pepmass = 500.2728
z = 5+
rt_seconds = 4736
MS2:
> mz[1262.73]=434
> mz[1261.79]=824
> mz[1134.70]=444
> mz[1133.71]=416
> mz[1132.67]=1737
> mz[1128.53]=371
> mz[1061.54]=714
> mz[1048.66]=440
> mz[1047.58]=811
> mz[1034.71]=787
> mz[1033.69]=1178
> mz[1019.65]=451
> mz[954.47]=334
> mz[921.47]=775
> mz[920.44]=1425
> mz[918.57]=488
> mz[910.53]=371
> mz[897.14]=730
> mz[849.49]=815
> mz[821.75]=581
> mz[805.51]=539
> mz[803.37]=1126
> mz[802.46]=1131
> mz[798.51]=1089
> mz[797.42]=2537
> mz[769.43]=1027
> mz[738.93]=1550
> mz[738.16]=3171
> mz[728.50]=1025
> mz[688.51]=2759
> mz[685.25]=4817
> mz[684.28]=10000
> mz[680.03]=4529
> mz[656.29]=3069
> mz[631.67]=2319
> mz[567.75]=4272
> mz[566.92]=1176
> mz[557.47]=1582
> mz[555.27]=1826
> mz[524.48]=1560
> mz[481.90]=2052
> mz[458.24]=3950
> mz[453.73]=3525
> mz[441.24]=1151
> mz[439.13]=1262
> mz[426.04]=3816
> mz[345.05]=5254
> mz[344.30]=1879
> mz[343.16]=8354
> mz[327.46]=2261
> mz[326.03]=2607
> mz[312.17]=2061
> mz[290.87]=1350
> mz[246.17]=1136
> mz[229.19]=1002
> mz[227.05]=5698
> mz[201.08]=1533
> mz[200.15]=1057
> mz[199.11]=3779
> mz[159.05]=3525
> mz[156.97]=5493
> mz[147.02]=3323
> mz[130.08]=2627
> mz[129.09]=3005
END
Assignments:
147.02: y1 +K
246.17: y2 +V
631.67: y11^2
688.51: y12^2 +L
738.16: y13^2 +V
802.46: y14^2 +E
567.75: y15^3 +P
555.27: b4
684.28: b5 +E
797.42: b6 +L
129.09: y1-H2O
656.29: a5
343.16: y3 or b2
441.24: y4-NH3 or b3-NH3
458.24: y4 or b3
159.05: imm W
685.25: b5 M+1
798.51: b6 M+1
Candidate: WRDPELPEVLAMLRHPVDPVK
Estimated confidence: almost certain, 99%
Modifications: none
Molecular formula: C114H181N31O30S
Calculated mass: 2496.3311 Da
Share of listed intensity explained: 45%
Bond coverage: 9 of 20
Protein: Splicing regulator ARVCF (Arvcf, P98203)
Location: 357-377
Organism: Mus musculus
Neutral mass: 2496.328 Da
Order not shown by the fragments: W1-P4, A11-P19

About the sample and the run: The sample was sourced from Mus musculus. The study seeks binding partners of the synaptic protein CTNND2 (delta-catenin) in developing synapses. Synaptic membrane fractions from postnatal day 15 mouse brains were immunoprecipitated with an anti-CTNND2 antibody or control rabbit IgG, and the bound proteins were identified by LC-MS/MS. Protein digestion was performed with trypsin. Note that the data were acquired on Orbitrap Fusion with HCD fragmentation. Fragments were measured at unit resolution, so match them within 0.5 m/z.